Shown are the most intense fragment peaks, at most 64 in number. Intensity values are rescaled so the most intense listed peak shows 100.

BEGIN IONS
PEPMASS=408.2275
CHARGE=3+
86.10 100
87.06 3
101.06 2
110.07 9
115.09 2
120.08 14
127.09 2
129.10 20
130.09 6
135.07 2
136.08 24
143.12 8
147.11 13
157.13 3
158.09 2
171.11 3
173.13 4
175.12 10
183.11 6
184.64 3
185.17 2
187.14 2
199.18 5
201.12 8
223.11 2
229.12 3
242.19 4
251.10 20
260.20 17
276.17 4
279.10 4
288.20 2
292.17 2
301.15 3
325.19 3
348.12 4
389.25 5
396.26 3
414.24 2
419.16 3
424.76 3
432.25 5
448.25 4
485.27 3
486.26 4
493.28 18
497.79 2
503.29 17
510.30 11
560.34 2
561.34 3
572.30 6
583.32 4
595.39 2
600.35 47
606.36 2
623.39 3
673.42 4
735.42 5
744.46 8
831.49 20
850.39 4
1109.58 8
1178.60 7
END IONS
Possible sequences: {"LDYSALKGDLK": "99%"}
Explained intensity: 52%
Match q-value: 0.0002
Neutral mass: 1221.661 Da
Stretches of unproven order: G8-D9
Matched peaks: 86.10 (imm L/I) | 129.10 (y1-H2O) | 130.09 (y1-NH3) | 136.08 (imm Y) | 147.11 (y1) | 201.12 (a2) | 223.11 (int(YS-CO)) | 229.12 (b2) | 242.19 (y2-H2O) | 251.10 (int(YS)) | 260.20 (y2) | 279.10 (int(DY)) | 301.15 (int(KGD)) | 414.24 (y4-H2O) | 432.25 (y4) | 497.79 (y9++) | 560.34 (y5) | 673.42 (y6) | 744.46 (y7) | 831.49 (y8) | 1109.58 (y10)

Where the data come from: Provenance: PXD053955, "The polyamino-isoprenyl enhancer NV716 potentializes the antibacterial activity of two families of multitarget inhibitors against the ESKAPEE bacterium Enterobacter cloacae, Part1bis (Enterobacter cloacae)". Species sampled: Enterobacter cloacae. Experimental condition: strain: ATCC 23355; material: cell lysate; extract: streptavidin enrichment of click-labelled proteins. The digestion used trypsin. Which instrument? Q Exactive Plus. Fragment peaks have been charge-reduced to 1+ wherever their charge could be determined.